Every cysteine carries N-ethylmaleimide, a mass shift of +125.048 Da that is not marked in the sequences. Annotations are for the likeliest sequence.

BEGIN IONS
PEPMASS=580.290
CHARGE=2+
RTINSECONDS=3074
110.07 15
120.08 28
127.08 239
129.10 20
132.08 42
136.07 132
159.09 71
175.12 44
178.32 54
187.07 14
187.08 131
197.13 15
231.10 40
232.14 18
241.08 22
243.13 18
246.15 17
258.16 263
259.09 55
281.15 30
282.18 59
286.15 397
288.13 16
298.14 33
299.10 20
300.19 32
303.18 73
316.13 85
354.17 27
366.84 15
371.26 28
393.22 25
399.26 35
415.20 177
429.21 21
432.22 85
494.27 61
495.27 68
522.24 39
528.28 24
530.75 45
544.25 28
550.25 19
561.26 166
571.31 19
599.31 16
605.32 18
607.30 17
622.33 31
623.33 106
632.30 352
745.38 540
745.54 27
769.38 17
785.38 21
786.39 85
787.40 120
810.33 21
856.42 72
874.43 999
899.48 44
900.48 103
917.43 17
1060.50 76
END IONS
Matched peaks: 874.43 y8, 745.38 y7, 286.15 b2, 632.30 y6, 258.16 a2, 415.20 b3, 561.26 y5, 432.22 y4, 316.13 int WE, 1060.50 y9, 303.18 y3, 856.42 y8-H2O, 159.09 Imm-W, 530.75 y9²⁺, 175.12 y1, 522.24 y9-NH3²⁺, 528.28 b4, 429.21 int WEL, 243.13 int EL, 232.14 y2, 288.13 int WE-CO, 599.31 b5
Sequences that fit:
* VWELAEEAGR (0.99)
Modified residues: none
Theoretical neutral mass: 1158.5669 Da
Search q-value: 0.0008
Order taken from the database: none
Another precursor seems to contribute: EELYQTFAR/2 at m/z 578.78, with 246.15 y2, 259.09 b2, 393.22 y3, 494.27 y4, 622.33 y5, 785.38 y6

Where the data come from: Species listed for the study: Yarrowia lipolytica and Rhodotorula toruloides. Conditions of this sample: strain: IFO0880; material: cells; method: label-free data-dependent acquisition, Orbitrap Fusion Lumos. Proteolysis was carried out with trypsin. The data were collected using HCD fragmentation.